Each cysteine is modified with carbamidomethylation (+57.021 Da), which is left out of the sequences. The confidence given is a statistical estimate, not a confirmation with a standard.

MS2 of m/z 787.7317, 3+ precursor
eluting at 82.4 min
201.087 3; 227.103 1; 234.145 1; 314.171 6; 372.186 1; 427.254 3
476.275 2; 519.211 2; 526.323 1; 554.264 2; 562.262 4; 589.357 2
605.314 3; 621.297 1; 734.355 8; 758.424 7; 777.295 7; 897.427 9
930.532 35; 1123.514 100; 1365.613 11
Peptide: AELLVSQGVVNQPEYEEEISK
Match probability: 99%
Competing matches: none in contention
Modifications: none | Formula: C103H165N25O38 | Mass error: -0.6 ppm | Matched intensity: 77% | Cleavages seen: 11 of 20 | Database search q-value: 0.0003 | Residues the ladder does not order: A1-E2, S6-V10, N11-Q12, P13-E14, E18-I19, S20-K21
Fragment annotation: [(1123.514, "y9"), (1365.613, "y11"), (897.427, "y7"), (734.355, "y6"), (777.295, "internal PEYEEE"), (314.171, "b3"), (562.262, "y9++"), (427.254, "b4"), (605.314, "y5"), (201.087, "b2"), (476.275, "y4"), (519.211, "internal PEYE"), (372.186, "internal VSQG"), (234.145, "y2"), (526.323, "b5"), (227.103, "internal PE")]

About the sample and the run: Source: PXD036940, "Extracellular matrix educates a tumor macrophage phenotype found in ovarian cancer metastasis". The specimen is from Homo sapiens. Recorded for this sample: clinical group: ovarian cancer metastasis; extract: ECM enrichment, urea solubilization, trypsin digest. Cleaved with trypsin. Run on Q Exactive.